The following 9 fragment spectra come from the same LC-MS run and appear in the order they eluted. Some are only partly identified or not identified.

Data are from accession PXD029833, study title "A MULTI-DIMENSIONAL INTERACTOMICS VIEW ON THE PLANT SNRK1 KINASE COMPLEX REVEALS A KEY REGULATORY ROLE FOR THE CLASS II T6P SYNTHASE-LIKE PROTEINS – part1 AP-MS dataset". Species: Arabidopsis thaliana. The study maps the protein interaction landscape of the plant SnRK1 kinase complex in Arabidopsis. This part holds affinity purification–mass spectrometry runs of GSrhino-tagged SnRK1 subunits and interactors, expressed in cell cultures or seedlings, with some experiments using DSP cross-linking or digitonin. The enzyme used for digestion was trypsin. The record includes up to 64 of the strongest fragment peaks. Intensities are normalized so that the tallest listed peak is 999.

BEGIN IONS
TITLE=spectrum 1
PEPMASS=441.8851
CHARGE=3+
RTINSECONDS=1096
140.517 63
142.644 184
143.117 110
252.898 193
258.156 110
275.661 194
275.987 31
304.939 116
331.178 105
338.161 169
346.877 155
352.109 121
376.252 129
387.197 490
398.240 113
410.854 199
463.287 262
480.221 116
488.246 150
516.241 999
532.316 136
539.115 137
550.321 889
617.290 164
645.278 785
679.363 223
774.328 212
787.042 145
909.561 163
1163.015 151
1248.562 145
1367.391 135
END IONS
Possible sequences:
  RTEEEESSSK[Methyl]K (low)
  RTEEEESSSKK[Methyl] (low)
Too few site-determining ions to place the modification firmly.
Annotation (top candidate):
b2 258.156
y5++ 275.661
y6-H2O++ 331.178
y3 376.252
b3 387.197
y4 463.287
a4 488.246
b4 516.241
y5-H2O 532.316
y5 550.321
a5 617.290
b5 645.278
y6 679.363
b6 774.328

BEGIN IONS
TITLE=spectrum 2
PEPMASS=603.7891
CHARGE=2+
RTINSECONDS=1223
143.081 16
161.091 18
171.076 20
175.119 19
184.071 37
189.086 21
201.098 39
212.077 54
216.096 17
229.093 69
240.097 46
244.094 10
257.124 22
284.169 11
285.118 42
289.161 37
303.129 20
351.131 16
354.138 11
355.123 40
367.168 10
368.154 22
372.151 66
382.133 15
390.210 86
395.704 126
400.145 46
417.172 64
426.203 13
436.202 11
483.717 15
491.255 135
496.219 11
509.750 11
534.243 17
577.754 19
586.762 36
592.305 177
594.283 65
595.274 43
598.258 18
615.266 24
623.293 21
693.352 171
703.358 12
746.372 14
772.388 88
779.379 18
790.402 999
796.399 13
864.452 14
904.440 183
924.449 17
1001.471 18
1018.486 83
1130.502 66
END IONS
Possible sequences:
  STNNPTTTTNR (very high)
Formula: C46H79N17O21
Theoretical neutral mass: 1205.5636 Da
Precursor mass error: +0.0 ppm
Order taken from the database: S1-T2
Annotation:
a2 161.091
b2-H2O 171.076
y1 175.119
b2 189.086
int. NN-CO 201.098
int. TN 216.096
int. NN 229.093
b3-H2O 285.118
y2 289.161
b3 303.129
y3 390.210
y7++ 395.704
b4-NH3 400.145
b4 417.172
y4 491.255
b5-H2O 496.219
y9++ 509.750
y5 592.305
prec-NH3++ 595.274
b6 615.266
y6 693.352
y7-H2O 772.388
y7 790.402
y8 904.440
y9-NH3 1001.471
y9 1018.486

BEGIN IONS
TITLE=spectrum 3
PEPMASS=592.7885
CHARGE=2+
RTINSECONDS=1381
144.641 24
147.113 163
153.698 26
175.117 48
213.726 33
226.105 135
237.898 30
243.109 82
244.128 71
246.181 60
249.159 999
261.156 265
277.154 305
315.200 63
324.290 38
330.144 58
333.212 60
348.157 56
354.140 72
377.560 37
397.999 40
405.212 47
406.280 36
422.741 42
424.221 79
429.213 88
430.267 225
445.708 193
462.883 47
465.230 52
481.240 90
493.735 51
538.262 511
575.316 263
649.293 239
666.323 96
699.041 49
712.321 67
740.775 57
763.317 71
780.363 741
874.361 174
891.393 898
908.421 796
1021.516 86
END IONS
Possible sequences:
  YLQNQGGYNK (very high)
Formula: C52H77N15O17
Theoretical neutral mass: 1183.5622 Da
Precursor mass error: +0.2 ppm
Order taken from the database: none
Annotation:
y1 147.113
int. QN 243.109
y2-NH3 244.128
a2 249.159
y2 261.156
b2 277.154
b3 405.212
y3 424.221
y4 481.240
y5 538.262
y6-NH3 649.293
y6 666.323
y7 780.363
y8-NH3 891.393
y8 908.421
y9 1021.516

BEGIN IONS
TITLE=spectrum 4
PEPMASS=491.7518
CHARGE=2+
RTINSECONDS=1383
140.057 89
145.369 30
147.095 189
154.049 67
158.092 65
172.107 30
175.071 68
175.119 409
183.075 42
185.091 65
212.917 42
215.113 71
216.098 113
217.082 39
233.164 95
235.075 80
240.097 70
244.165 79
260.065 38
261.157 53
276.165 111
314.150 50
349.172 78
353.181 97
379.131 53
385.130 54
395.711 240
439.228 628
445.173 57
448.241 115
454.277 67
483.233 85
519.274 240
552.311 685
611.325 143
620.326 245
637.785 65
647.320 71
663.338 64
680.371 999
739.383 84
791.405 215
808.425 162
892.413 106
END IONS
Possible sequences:
  SSQQIYTR (very high)
Formula: C41H67N13O15
Theoretical neutral mass: 981.4880 Da
Precursor mass error: +1.1 ppm
Order taken from the database: none
Annotation:
y1-NH3 158.092
b2 175.071
y1 175.119
int. SQ 216.098
y2 276.165
y6-H2O++ 395.711
y3 439.228
prec-NH3++ 483.233
y4 552.311
y5-NH3 663.338
y5 680.371
y6-NH3 791.405
y6 808.425

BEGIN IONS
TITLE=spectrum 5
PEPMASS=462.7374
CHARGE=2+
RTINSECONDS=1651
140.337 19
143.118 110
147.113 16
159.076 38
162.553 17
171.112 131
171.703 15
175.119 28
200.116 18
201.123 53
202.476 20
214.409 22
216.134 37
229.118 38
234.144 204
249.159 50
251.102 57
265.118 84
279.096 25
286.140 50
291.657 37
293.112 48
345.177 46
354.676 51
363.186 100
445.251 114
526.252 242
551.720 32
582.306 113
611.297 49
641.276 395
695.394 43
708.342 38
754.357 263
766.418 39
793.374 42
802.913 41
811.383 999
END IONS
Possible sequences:
  LGLDYESK (very high)
Formula: C41H65N9O15
Theoretical neutral mass: 923.4600 Da
Precursor mass error: +0.3 ppm
Order taken from the database: none
Annotation:
a2 143.118
y1 147.113
b2 171.112
int. LD-CO 201.123
y2-H2O 216.134
int. LD 229.118
y2 234.144
int. DY-CO 251.102
int. YE-CO 265.118
int. DY 279.096
int. GLD 286.140
int. YE 293.112
y3-H2O 345.177
y3 363.186
y4 526.252
y5 641.276
y6 754.357
y7-H2O 793.374
y7 811.383

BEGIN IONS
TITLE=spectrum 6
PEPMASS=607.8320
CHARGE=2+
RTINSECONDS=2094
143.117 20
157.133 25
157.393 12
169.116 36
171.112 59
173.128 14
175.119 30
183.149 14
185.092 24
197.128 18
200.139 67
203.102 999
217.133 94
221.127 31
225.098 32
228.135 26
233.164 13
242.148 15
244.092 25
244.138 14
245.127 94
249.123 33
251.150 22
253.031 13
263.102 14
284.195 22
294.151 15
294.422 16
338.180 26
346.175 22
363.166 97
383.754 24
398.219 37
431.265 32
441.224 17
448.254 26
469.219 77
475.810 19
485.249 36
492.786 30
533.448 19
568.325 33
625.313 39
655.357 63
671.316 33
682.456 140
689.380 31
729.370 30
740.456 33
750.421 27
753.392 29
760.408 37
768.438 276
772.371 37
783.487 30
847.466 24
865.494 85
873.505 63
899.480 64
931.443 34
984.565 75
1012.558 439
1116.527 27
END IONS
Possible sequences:
  LGIFLHSPFPS (very high)
Formula: C60H87N13O14
Theoretical neutral mass: 1213.6495 Da
Precursor mass error: -0.1 ppm
Order taken from the database: L1-G2, H6-S7, P10-S11
Annotation:
a2 143.117
b2 171.112
y2-H2O 185.092
y2 203.102
int. PF-CO 217.133
int. HS 225.098
int. PF 245.127
int. LH 251.150
b3 284.195
int. LHS 338.180
int. FLH 398.219
b4 431.265
int. HSPF 469.219
int. FLHS 485.249
y6 671.316
b7-H2O 750.421
b7 768.438
b8-H2O 847.466
b8 865.494
a9 984.565
b9 1012.558

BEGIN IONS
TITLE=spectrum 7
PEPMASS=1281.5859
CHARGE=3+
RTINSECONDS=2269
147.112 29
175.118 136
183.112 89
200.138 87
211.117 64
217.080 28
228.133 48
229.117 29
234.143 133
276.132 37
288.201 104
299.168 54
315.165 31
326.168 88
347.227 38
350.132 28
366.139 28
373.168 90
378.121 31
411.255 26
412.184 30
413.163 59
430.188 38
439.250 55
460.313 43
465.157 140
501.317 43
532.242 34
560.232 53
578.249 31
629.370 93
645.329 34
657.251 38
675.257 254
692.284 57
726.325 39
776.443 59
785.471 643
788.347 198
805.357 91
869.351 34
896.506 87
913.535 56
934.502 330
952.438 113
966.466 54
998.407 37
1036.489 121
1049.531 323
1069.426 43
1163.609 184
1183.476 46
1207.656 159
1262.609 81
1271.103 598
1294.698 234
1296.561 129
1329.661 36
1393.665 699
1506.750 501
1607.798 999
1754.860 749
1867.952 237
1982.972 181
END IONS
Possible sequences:
  GLQYM[Oxidation]EMEANLSN[Deamidated]SEVDIDEDFSFFQPLDLISK selected as M+1 (low)
  GLQYM[Oxidation]EMEANLSNSEVDIDEDFSFFQPLDLISK selected as M+2 (very low)
  GLQYMEM[Oxidation]EANLSNSEVDIDEDFSFFQPLDLISK selected as M+2 (very low)
Annotation (top candidate):
y1 147.112
y2 234.143
b3 299.168
y3 347.227
y4 460.313
y7 785.471
b7 869.351
y8-NH3 896.506
y8 913.535
b8 998.407
b9 1069.426
b10 1183.476
y10 1207.656
y11 1294.698
b11 1296.561

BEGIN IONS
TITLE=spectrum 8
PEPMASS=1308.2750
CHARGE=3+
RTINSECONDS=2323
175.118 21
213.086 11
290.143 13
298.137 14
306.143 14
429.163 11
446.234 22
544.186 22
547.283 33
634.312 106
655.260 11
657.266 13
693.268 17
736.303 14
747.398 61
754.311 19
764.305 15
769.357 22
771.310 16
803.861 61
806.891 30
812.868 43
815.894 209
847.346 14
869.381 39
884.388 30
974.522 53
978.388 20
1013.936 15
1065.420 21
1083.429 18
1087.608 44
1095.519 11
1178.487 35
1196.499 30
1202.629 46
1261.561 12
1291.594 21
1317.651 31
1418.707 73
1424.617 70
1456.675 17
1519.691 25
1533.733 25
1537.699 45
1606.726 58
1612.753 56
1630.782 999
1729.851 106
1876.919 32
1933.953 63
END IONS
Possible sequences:
  YLGDQ[Deamidated]DATMSILDISMMTGFSPDVEDLKTLSTGVDR (moderate)
Annotation:
y1 175.118
y2 290.143
int. TGF 306.143
y4 446.234
y5 547.283
y6 634.312
b6 693.268
y7 747.398
b7 764.305
b8-H2O 847.346
b9-H2O 978.388
b10-H2O 1065.420
b10 1083.429
b11-H2O 1178.487
b11 1196.499
b13 1424.617
b14-H2O 1519.691
b14 1537.699
b15-H2O 1606.726

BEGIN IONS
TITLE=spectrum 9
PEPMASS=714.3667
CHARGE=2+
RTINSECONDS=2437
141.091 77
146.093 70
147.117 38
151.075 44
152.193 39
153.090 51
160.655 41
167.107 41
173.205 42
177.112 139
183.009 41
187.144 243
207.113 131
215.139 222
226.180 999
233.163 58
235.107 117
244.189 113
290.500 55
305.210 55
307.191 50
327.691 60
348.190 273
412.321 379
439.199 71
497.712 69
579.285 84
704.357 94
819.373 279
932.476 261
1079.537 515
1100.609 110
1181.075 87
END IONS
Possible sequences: no peptide assigned